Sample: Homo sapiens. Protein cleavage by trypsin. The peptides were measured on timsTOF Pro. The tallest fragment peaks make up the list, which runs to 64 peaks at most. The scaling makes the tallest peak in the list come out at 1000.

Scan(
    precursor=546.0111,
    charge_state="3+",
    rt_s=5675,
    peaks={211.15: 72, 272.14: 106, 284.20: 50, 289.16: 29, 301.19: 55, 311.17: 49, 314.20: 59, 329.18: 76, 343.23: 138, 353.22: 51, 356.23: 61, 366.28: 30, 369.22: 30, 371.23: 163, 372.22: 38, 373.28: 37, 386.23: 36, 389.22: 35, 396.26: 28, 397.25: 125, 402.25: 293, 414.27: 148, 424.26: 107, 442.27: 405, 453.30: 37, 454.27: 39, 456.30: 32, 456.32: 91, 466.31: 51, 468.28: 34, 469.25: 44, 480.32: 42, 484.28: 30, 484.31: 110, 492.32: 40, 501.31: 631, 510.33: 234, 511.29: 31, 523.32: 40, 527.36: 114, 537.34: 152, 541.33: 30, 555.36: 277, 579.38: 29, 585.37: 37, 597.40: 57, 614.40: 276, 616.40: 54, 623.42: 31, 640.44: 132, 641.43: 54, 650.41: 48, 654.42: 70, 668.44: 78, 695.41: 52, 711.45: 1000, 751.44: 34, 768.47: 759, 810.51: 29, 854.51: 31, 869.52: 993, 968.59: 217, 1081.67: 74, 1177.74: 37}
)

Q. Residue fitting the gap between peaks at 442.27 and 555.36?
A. The gap equals 113.09 and corresponds to leucine or isoleucine (L/I), which has a residue mass of 113.08.

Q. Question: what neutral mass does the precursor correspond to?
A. With 1.00728 as the proton mass, (m/z − 1.00728) × 3 = 1635.011 Da.

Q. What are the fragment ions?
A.
m/z 289.16: y2 +NR
m/z 402.25: y3 +L
m/z 501.31: y4 +V
m/z 614.40: y5 +L
m/z 711.45: y6 +P
m/z 356.23: y6++
m/z 768.47: y7 +G
m/z 869.52: y8 +T
m/z 968.59: y9 +V
m/z 1081.67: y10 +L
m/z 654.42: y12++ +LL
m/z 329.18: b4
m/z 442.27: b5 +L
m/z 555.36: b6 +L
m/z 668.44: b7 +L
m/z 272.14: y2-NH3
m/z 484.28: y4-NH3
m/z 751.44: y7-NH3
m/z 1177.74: y11-NH3
m/z 311.17: b4-H2O
m/z 424.26: b5-H2O
m/z 537.34: b6-H2O
m/z 650.41: b7-H2O
m/z 301.19: a4
m/z 414.27: a5
m/z 527.36: a6
m/z 640.44: a7
m/z 211.15: int PL
m/z 371.23: int SGLL

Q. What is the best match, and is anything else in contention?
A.
* LASGLLLVTGPLVLNR - 0.99

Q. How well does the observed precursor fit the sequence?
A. Against the calculated m/z of 546.0101, the error is +1.9 ppm.